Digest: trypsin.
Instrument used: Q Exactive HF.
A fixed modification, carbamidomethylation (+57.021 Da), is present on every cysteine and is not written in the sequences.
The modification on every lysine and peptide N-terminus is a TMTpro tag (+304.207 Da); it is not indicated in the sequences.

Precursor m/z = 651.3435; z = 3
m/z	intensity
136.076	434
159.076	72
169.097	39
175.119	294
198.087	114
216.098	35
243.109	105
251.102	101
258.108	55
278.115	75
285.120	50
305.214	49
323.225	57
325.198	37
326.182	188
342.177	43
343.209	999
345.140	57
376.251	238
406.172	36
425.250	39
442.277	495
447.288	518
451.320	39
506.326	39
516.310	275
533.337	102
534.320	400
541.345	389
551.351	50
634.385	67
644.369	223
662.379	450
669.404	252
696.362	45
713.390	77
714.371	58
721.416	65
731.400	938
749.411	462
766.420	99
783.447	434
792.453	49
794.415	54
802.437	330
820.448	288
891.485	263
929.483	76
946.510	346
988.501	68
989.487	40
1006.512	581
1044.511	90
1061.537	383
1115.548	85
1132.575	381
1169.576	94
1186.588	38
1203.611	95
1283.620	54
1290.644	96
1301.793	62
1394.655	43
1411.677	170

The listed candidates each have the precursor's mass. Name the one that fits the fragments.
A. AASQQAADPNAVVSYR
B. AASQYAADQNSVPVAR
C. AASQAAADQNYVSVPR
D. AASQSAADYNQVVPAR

(D)
In terms of matched b and y ions, the counts are 6 for A, 9 for B, 6 for C and 22 for D.

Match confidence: high
Fragment assignments:
ion	m/z
y3	343.209
b5-H2O	731.400
b8	1006.512
b2	447.288
y4	442.277
b5	749.411
b4	662.379
imm. Y	136.076
y7	783.447
b3	534.320
y5	541.345
y9	1061.537
y10	1132.575
y8	946.510
b6-H2O	802.437
y1	175.119
b6	820.448
b3-H2O	516.310
b7	891.485
y6	669.404
b1	376.251
b4-H2O	644.369
y3-NH3	326.182
b11	1411.677
SQ-H2O internal	198.087
NQ internal	243.109
y7-NH3	766.420
y12	1290.644
y11	1203.611
b9	1169.576
y9-NH3	1044.511
y10-NH3	1115.548
y8-NH3	929.483
YN internal	278.115
AS internal	159.076
b8-H2O	988.501
a4	634.385
a5	721.416
SAAD internal	345.140
AAD internal	258.108
b10	1283.620
intact tag	305.214
a6	792.453
NQV internal	342.177
b11-NH3	1394.655
b8-NH3	989.487
a3	506.326
PA internal	169.097
y4-NH3	425.250
y11-NH3	1186.588
y3-H2O	325.198
YNQ internal	406.172
SQ internal	216.098